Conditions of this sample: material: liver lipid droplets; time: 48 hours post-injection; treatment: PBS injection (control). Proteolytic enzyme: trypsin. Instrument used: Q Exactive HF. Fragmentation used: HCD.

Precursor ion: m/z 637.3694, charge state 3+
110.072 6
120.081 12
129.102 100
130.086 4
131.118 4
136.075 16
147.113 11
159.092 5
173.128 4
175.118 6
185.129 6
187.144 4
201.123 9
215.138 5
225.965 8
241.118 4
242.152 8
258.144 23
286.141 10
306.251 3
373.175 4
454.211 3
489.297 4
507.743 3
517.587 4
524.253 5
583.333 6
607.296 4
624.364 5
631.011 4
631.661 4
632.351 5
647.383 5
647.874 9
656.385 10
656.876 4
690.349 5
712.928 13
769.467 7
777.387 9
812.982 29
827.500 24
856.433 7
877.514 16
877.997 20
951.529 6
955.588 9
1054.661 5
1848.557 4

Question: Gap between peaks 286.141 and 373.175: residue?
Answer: A residue mass of 87.032, that of serine (S), matches the observed gap of 87.034.

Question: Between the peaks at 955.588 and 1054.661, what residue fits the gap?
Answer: The two peaks differ by 99.073; this matches valine (V), residue mass 99.068.

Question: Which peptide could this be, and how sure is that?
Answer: [Carbamidomethyl]-VESLLQEVKPQIQTLK (85%)

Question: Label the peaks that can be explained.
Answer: 129.10 = a1; 130.09 = y1-NH3; 147.11 = y1; 173.13 = internal-SL-CO; 187.14 = internal-TL-CO; 201.12 = internal-SL; 215.14 = internal-TL; 242.15 = internal-LQ; 258.14 = a2; 286.14 = b2; 373.18 = b3; 489.30 = y4; 647.38 = y11-H2O^2; 647.87 = y11-NH3^2; 656.39 = y11^2; 712.93 = y12^2; 769.47 = y13^2; 812.98 = y14^2; 827.50 = y7; 856.43 = b7; 877.51 = y15^2; 955.59 = y8; 1054.66 = y9